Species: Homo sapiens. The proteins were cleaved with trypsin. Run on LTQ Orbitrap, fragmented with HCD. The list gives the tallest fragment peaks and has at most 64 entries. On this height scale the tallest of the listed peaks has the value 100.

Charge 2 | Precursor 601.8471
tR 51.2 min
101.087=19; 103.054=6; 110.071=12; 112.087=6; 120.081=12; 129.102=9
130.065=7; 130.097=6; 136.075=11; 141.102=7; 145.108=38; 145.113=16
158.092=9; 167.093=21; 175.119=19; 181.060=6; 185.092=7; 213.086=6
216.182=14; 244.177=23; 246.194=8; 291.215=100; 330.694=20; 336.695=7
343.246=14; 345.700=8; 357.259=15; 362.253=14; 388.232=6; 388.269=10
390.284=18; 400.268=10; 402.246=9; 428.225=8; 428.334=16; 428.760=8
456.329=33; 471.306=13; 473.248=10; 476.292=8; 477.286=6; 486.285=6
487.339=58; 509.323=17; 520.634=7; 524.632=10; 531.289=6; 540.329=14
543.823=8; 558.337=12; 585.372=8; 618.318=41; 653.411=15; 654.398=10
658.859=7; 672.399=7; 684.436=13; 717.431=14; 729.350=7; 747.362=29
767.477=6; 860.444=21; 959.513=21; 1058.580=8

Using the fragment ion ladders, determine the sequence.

The 2+ precursor at m/z 601.8471 corresponds to a neutral mass of 1201.680 Da.

Reading from the C-terminal end, the y series starts at water plus a proton (19.018):
y1 175.119: +156.101 = R
y? 531.289: +356.170 = a gap of unknown composition
y? 618.318: +87.029 = S
y? 747.362: +129.044 = E
y? 860.444: +113.082 = L/I
y? 959.513: +99.069 = V
Subtract the last y ion from the whole peptide (MH+): 243.17 = V with the terminal +144.10

b series | from N-terminus | start H+ (1.007):
b1 244.177: +243.170 = V with the terminal +144.10
b2 343.246: +99.069 = V
b3 456.329: +113.083 = L/I
b4 585.372: +129.043 = E
b5 672.399: +87.027 = S

Sequence with mass gaps: [iTRAQ4plex]-VVLES[356.170 Da]R. Read L as L or I.

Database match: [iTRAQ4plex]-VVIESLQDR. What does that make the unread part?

356.170 Da is LQD, whose residues add up to 356.170.
Its calculated mass is 1201.679 Da, and the precursor gives 1201.680.

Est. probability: 99%
Interpreted peaks:
R-NH3 immonium: 112.087
intact tag: 145.108
y1-NH3: 158.092
y1: 175.119
a1: 216.182
b1: 244.177
b2: 343.246
a3: 428.334
b3: 456.329
y4: 531.289
b4: 585.372
y5: 618.318
b5-H2O: 654.398
b5: 672.399
y6-H2O: 729.350
y6: 747.362
b6-H2O: 767.477
y7: 860.444
y8: 959.513